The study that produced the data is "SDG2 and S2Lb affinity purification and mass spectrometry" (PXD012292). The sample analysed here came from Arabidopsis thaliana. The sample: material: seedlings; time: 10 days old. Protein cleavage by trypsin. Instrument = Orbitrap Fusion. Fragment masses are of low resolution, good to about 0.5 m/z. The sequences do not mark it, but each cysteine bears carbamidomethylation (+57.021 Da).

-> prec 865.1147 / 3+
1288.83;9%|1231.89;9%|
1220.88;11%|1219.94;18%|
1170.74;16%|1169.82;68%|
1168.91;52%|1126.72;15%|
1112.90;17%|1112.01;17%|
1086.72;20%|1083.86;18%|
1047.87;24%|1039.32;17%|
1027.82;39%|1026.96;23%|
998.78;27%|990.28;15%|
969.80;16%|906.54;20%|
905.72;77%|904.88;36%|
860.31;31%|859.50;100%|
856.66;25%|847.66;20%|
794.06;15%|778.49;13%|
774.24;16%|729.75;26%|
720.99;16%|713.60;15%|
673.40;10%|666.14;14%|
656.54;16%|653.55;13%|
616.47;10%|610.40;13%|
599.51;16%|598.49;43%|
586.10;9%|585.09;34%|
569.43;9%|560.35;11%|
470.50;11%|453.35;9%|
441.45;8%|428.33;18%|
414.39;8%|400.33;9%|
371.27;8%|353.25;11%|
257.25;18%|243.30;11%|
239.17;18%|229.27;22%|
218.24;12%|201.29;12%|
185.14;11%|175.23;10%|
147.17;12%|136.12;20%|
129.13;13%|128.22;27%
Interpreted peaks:
ion	m/z
y1	147.17
y2	218.24
y6	598.49
y12^2+	585.09
y13^2+	653.55
y15^2+	774.24
y18^2+	969.80
y20^2+	1083.86
y23^2+	1219.94
b2	257.25
b3	371.27
b4	428.33
b6	656.54
b11	1288.83
b18^2+	998.78
y2-NH3	201.29
b2-H2O	239.17
b3-H2O	353.25
a1	128.22
a2	229.27
a4	400.33
y7 or b12^2+	713.60
y12 or y22^2+	1168.91
precursor-H2O^3+	859.50
y6 isotope	599.51
Likeliest peptide: (ac)-ITNGLDFEDKLHPGGPFDPLGLAK
ID confidence: good
Modifications: acetylation on the N-terminus | Molecular formula: C119H181N29O36 | Monoisotopic mass: 2592.3224 Da | Mass error: -0.1 ppm | Explained intensity: 43% | Cleavages seen: 11 of 23 | Observed mass: 2592.322 Da | Residues whose order the peaks leave open: L5-D6, F7-D9, K10-L11, P13-D18, P19-L22